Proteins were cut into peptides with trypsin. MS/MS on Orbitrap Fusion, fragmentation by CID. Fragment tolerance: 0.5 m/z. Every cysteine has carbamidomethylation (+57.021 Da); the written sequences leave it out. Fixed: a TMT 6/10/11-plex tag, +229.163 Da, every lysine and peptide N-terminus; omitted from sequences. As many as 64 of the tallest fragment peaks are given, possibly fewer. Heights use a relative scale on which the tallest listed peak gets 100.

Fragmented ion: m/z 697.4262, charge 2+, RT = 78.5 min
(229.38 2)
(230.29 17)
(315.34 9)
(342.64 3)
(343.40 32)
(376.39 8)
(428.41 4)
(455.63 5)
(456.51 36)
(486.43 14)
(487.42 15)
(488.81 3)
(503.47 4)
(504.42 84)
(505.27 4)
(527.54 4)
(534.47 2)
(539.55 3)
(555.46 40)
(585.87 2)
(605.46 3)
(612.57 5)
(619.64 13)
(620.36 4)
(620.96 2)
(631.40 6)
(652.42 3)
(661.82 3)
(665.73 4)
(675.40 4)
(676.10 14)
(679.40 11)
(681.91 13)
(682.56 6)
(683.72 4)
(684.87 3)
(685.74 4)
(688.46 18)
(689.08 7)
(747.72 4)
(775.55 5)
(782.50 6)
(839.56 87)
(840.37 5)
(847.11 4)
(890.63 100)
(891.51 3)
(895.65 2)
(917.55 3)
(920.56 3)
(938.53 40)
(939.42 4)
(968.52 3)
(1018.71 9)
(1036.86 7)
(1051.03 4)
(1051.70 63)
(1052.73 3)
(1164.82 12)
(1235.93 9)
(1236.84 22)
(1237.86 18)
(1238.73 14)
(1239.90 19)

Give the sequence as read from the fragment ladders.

In neutral form, the 2+ precursor at m/z 697.4262 has a mass of 1392.838 Da.

y series, read from the C-terminus, starting from water plus a proton (19.018):
y1 376.39: +357.37 = K(+229.16)
y2 504.42: +128.03 = Q
y3 619.64: +115.22 = D
y4 782.50: +162.86 = Y
y5 839.56: +57.06 = G
y6 938.53: +98.97 = V
y7 1051.70: +113.17 = L/I
Between the last y ion and the whole peptide (MH+): 342.15 = L/I with the terminal +229.16

b series read N-terminus first; origin at a proton (1.007):
b1 343.40: +342.39 = L/I with the terminal +229.16
b2 456.51: +113.11 = L/I
b3 555.46: +98.95 = V
b4 612.57: +57.11 = G
b5 775.55: +162.98 = Y
b6 890.63: +115.08 = D
b7 1018.71: +128.08 = Q
What is left from the last b ion to MH+ less water: 357.12 = K(+229.16)

The spectrum is assigned to ILVGYDQK, calculated mass 1392.838 Da. The mass differences alone cannot distinguish L from I.

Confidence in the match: firm
Peaks accounted for: b6 890.63, y5 839.56, y2 504.42, y7 1051.70, b3 555.46, y6 938.53, b2 456.51, b1 343.40, prec-H2O(2+) 688.46, y2-NH3 487.42, y2-H2O 486.43, y3 619.64, b7 1018.71, a1 315.34, y1 376.39, y4 782.50, b5 775.55, y5 iso1 840.37, b4 612.57, a3 527.54, y2 iso1 505.27, a2 428.41, y6 iso1 939.42, b6 iso1 891.51, y6-H2O 920.56, y7 iso1 1052.73